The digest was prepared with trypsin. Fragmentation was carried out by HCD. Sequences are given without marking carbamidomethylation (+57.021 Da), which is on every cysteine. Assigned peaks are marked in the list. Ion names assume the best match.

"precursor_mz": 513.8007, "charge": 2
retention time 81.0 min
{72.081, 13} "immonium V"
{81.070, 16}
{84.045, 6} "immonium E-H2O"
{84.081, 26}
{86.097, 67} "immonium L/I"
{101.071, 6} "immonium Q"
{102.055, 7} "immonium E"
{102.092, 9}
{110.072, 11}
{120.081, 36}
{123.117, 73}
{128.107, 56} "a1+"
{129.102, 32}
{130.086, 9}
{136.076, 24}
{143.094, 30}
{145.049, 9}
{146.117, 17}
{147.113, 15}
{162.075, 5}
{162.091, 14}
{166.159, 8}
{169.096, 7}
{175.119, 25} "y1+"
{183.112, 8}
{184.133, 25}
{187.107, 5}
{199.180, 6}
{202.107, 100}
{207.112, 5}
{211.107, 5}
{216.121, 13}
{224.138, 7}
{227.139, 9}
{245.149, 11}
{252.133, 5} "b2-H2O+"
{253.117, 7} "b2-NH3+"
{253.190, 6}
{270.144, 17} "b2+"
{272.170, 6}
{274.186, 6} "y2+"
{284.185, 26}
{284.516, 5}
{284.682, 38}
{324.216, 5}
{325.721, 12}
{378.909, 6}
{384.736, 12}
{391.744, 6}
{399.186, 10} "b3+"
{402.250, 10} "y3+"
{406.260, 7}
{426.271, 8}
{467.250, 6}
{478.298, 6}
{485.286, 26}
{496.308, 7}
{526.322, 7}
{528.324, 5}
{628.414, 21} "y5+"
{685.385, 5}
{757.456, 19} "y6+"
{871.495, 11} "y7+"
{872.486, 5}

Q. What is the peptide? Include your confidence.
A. (+42.01)-LNEILQVR - 0.85